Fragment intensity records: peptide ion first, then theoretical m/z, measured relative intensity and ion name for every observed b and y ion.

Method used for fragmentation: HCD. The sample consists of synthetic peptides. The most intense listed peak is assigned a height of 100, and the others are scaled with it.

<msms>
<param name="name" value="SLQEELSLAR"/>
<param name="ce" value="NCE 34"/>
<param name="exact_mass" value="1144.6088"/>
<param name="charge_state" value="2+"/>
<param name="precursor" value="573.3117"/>
<mz>175.119 201.123 246.156 329.182 359.240 446.272 458.225 559.356 688.399 817.441 945.500</mz>
<int>100 24 6 7 8 9 3 14 11 20 16</int>
<ion>"y1" "b2" "y2" "b3" "y3" "y4" "b4" "y5" "y6" "y7" "y8"</ion>
</msms>

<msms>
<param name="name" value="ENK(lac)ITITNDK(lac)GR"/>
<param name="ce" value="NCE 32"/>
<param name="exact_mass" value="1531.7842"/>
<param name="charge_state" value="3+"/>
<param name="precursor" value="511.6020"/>
<mz>175.119 216.632 232.140 244.093 274.145 329.674 331.167 381.691 386.216 432.257 436.740 438.233 444.209 547.283 557.293 658.341 661.326 762.374 771.425 875.458 976.506 1101.542</mz>
<int>40 1 34 5 5 4 4 15 1 51 1 5 36 56 19 17 100 89 4 6 1 1</int>
<ion>"y1" "y3++" "y2" "b2" "y4++" "b5++" "y5++" "y6++" "b6++" "y3" "b7++" "y7++" "b3" "y4" "b4" "b5" "y5" "y6" "b6" "y7" "y8" "b9"</ion>
</msms>

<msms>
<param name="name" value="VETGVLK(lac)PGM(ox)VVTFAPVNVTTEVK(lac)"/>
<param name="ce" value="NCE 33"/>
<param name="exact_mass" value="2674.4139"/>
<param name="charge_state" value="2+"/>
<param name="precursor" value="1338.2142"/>
<mz>229.118 330.166 387.187 447.245 486.256 548.293 599.340 649.340 700.379 799.456 862.452 938.990 1039.048 1058.573 1129.610 1276.678 1377.726 1476.794 1575.863 1813.977 1876.973</mz>
<int>11 10 31 6 28 15 24 23 29 23 18 5 11 100 62 28 44 22 10 41 46</int>
<ion>"b2" "b3" "b4" "y3" "b5" "y4" "b6" "y5" "b13++" "b7" "y7" "y17++" "y18++" "y9" "y10" "y11" "y12" "y13" "y14" "b17" "y17"</ion>
</msms>

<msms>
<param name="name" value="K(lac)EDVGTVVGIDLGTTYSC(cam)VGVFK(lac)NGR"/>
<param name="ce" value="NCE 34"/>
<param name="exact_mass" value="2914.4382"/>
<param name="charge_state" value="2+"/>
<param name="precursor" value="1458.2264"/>
<mz>175.119 232.140 330.166 346.183 445.193 544.261 546.299 601.283 693.368 702.330 792.436 801.399 849.458</mz>
<int>27 16 64 28 100 39 32 14 68 26 18 22 76</int>
<ion>"y1" "y2" "b2" "y3" "b3" "b4" "y4" "b5" "y5" "b6" "y6" "b7" "y7"</ion>
</msms>

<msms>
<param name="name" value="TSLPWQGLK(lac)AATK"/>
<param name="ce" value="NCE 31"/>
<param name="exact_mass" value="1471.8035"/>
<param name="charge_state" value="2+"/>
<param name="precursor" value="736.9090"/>
<mz>147.113 189.087 248.160 302.171 319.198 390.235 399.224 444.761 537.801 577.814 586.327 590.351 642.869 703.435 713.362 760.456 888.515 1074.594 1083.583 1171.647</mz>
<int>15 17 9 4 9 16 4 1 8 6 100 16 13 5 4 59 51 31 3 57</int>
<ion>"y1" "b2" "y2" "b3" "y3" "y4" "b4" "y8++" "y9++" "b10++" "y10++" "y5" "y11++" "y6" "b6" "y7" "y8" "y9" "b9" "y10"</ion>
</msms>

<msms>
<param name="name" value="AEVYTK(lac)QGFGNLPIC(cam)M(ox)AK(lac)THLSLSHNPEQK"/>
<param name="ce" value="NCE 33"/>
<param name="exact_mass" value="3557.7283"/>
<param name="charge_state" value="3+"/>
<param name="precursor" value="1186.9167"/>
<mz>147.113 201.087 275.171 300.155 463.219 501.267 564.266 615.310 752.369 764.383 839.401 1039.517 1152.601 1232.110 1260.617 1289.660 1334.155 1390.707</mz>
<int>7 76 18 51 9 100 8 26 21 10 17 41 17 13 8 16 21 28</int>
<ion>"y1" "b2" "y2" "b3" "b4" "y4" "b5" "y5" "y6" "b6" "y7" "y9" "y10" "y21++" "b21++" "y11" "y23++" "y12"</ion>
</msms>

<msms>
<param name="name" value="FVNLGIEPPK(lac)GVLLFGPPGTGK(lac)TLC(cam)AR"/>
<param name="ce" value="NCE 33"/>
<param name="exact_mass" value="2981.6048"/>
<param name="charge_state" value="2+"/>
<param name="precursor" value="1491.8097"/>
<mz>175.119 246.156 247.144 361.187 474.271 531.293 644.377 773.419 1035.525 1167.641 1286.652</mz>
<int>26 15 25 98 10 34 12 8 9 9 100</int>
<ion>"y1" "y2" "b2" "b3" "b4" "b5" "b6" "b7" "y9" "b10" "y12"</ion>
</msms>

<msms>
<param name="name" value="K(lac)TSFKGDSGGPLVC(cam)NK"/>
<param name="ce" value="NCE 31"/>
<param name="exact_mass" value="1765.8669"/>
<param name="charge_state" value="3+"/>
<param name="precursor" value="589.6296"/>
<mz>147.113 261.156 302.171 394.210 422.721 519.249 523.750 552.261 567.775 673.851 721.388 753.867 787.413 836.415 844.435 931.467 1037.490 1103.515</mz>
<int>100 11 16 37 2 6 4 1 6 1 1 3 9 1 2 2 8 3</int>
<ion>"y1" "y2" "b2" "y7++" "y8++" "b10++" "y10++" "y11++" "b11++" "b13++" "b6" "b14++" "y7" "b7" "y8" "y9" "b10" "y11"</ion>
</msms>

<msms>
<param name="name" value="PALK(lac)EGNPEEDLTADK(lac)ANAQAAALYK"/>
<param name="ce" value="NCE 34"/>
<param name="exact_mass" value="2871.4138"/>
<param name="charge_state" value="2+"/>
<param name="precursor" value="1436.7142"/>
<mz>147.113 169.097 282.181 310.176 423.260 482.297 494.297 565.334 611.340 636.372 668.361 782.404 835.467 949.510 1020.547 1252.569 1335.690</mz>
<int>42 80 65 66 22 100 50 50 70 50 22 61 30 36 27 18 19</int>
<ion>"y1" "b2" "b3" "y2" "y3" "b4" "y4" "y5" "b5" "y6" "b6" "b7" "y8" "y9" "y10" "b11" "y12"</ion>
</msms>

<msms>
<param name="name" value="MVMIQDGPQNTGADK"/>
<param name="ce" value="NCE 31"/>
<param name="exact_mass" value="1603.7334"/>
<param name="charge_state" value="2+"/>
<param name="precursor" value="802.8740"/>
<mz>147.113 231.116 262.140 333.177 362.157 390.198 415.704 444.215 475.241 491.246 565.757 603.299 605.289 622.299 687.820 718.326 733.348 830.400 887.422 1002.449 1114.502 1130.507 1215.550 1243.591 1374.632</mz>
<int>11 100 12 4 51 12 1 1 6 14 4 1 10 1 1 3 2 13 41 35 8 20 1 16 12</int>
<ion>"y1" "b2" "y2" "y3" "b3" "y4" "y8++" "y9++" "b4" "y5" "y11++" "b5" "y6" "y12++" "y13++" "b6" "y7" "y8" "y9" "y10" "b10" "y11" "b11" "y12" "y13"</ion>
</msms>

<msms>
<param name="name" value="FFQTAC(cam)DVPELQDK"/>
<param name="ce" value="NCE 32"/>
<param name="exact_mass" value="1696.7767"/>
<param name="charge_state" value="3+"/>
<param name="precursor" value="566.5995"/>
<mz>147.113 262.140 295.144 365.193 390.198 423.203 472.240 503.282 524.250 595.287 632.325 638.298 729.378 755.318 828.446 870.345 943.473 969.413 1103.504</mz>
<int>15 14 13 72 8 14 1 21 10 12 12 1 100 1 2 10 3 2 3</int>
<ion>"y1" "y2" "b2" "y6++" "y3" "b3" "y8++" "y4" "b4" "b5" "y5" "y11++" "y6" "b6" "y7" "b7" "y8" "b8" "y9"</ion>
</msms>

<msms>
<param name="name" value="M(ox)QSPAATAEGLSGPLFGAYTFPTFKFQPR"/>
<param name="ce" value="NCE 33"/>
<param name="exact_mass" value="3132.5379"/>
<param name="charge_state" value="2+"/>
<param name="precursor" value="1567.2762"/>
<mz>175.119 272.172 276.101 363.133 531.223</mz>
<int>76 98 100 86 51</int>
<ion>"y1" "y2" "b2" "b3" "b5"</ion>
</msms>